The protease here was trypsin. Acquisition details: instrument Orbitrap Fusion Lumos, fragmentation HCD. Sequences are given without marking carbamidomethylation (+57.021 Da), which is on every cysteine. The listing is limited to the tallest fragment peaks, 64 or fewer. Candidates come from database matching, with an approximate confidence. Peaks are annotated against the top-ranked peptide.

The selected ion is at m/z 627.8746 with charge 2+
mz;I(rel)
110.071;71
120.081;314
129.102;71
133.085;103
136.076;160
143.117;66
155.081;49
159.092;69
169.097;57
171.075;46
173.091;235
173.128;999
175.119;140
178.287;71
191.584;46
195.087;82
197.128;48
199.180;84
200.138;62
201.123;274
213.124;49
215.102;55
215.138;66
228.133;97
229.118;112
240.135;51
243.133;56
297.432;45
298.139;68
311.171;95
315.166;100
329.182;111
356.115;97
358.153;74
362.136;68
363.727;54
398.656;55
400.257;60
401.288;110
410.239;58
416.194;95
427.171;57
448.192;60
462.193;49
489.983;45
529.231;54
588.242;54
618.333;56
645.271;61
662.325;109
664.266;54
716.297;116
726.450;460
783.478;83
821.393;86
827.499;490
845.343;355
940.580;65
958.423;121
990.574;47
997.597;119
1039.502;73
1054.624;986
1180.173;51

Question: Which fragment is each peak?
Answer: 173.128 a2 | 175.119 y1 | 197.128 internal IT-H2O | 201.123 b2 | 215.138 internal IT | 228.133 internal GGI | 229.118 internal LD | 240.135 b3-H2O | 315.166 b4 | 329.182 internal GGIT | 363.727 y6^2+ | 401.288 y3 | 410.239 b5-H2O | 726.450 y6 | 827.499 y7 | 940.580 y8 | 997.597 y9 | 1054.624 y10

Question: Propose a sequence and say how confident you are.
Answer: TVGGITPLDILR
Conf.: firm
Also possible: none in contention

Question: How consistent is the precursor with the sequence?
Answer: We calculate m/z 627.8744, so the error is +0.2 ppm.

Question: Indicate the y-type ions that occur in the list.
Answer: y1, y3, y6, y7, y8, y9 and y10.

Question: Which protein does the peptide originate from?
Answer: Regulatory protein NPR5 (NPR5, Q9ZVC2), residues 349 to 360; number of other genes with the same peptide: 4.

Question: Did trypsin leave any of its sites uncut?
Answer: Missed sites: 0.